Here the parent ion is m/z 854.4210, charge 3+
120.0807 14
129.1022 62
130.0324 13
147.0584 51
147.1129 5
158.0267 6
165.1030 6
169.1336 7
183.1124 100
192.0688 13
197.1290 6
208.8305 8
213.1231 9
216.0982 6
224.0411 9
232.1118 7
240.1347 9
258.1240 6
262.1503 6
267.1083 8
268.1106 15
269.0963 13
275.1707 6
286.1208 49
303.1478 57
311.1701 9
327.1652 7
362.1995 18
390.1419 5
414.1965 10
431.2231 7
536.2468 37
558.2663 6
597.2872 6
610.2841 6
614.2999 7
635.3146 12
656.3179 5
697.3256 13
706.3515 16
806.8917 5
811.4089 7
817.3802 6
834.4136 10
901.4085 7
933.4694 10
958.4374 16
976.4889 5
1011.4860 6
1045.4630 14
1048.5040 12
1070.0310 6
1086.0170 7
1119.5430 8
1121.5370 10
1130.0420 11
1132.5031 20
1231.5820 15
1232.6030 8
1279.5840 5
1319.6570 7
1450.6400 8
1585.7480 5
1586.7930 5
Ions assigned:
y1+: 147.1129
y2+: 275.1707
y3+: 362.1995
y4+: 536.2468
y5+: 635.3146
y6+: 706.3515
y7+: 834.4136
y8+: 933.4694
y9+: 1048.5040
y10+: 1119.5430
y12+: 1319.6570
y14+: 1585.7480
y20++: 1130.0420
b2+: 303.1478
b8+: 976.4889
y1-H2O+: 129.1022
y7-NH3+: 817.3802
y20-NH3++: 1121.5370
b2-NH3+: 286.1208
b11-H2O++: 656.3179
a1+: 147.0584
internal P(ox)V: 213.1231
internal NT: 216.0982
internal HE: 267.1083
internal P(ox)VN: 327.1652
internal C(pam)SQ: 390.1419
internal ADVQ: 414.1965
immonium F: 120.0807
Call: C(pam)KP(ox)VNTFVHESLADVQAVC(pam)SQK (50%); C(pam)KPVNTFVH(ox)ESLADVQAVC(pam)SQK (5%)
The fragments leave the site open.
Precursor neutral mass: 2560.241 Da

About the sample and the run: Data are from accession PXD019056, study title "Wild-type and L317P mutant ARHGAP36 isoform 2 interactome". Sample species: Mus musculus. Recorded for this sample: strain: NIH-3T3; material: fibroblast cells; treatment: retroviral transduction of ARHGAP36-LAP; time: 24 hours after transduction; medium: DMEM with 10% calf serum; extract: LAP tandem affinity purification (anti-GFP and S-protein beads), on-bead digest. Digestion was done with trypsin.